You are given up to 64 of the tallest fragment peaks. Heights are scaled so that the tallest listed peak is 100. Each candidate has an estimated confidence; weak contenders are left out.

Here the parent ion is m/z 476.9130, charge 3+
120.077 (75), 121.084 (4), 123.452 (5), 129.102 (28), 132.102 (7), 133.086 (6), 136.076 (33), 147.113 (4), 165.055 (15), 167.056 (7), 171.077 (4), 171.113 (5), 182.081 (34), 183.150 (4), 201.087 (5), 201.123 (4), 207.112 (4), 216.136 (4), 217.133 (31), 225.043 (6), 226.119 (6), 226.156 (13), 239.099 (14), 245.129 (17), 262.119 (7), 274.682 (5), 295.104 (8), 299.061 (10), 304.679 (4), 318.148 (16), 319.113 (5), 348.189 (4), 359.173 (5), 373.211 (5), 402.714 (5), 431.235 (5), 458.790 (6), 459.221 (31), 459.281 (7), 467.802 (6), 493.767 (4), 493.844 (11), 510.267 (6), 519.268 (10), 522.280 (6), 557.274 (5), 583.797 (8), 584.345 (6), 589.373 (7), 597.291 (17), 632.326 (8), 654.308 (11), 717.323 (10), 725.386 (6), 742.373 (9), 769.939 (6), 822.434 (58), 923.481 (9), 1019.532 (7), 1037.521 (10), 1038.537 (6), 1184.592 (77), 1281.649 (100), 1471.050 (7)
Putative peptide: FPFNTPKTKEGY
Assignment confidence: 0.99
Mods: none | Precursor mass error: +6.0 ppm | Intensity explained: 56% | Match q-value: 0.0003 | Protein match: Asparagine synthetase [glutamine-hydrolyzing] (ASNS, P08243) | Residues: 505-516 | Taxon: Homo sapiens | Measured neutral mass: 1427.717 Da | Order not shown by the fragments: T8-E10
Peak identities: y11+ 1281.649 | y10+ 1184.592 | y7+ 822.434 | y1+ 182.081 | Y immonium 136.076 | a2+ 217.133 | y5+ 597.291 | b2+ 245.129 | y2+ 239.099 | int PK 226.156 | y9+ 1037.521 | y9++ 519.268 | y8+ 923.481 | y11-H2O++ 632.326 | y10-H2O++ 583.797 | y9-H2O+ 1019.532 | int FN 262.119 | b9-H2O++ 522.280 | y6+ 725.386 | y9-H2O++ 510.267 | int PFN 359.173 | int PFNTP 557.274 | y7-H2O++ 402.714

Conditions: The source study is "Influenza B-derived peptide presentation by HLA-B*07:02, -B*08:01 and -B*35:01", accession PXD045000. The sample is from Homo sapiens. Experimental condition: strain: C1R.B*35:01; material: B-lymphoblastoid cells; genotype: transfected with HLA-B*35:01; treatment: uninfected; extract: HLA class I peptides immunopurified with W6/32 antibody; fraction: pool 8. The experiment did not involve protease digestion of the sample. The instrument in this experiment was Q Exactive.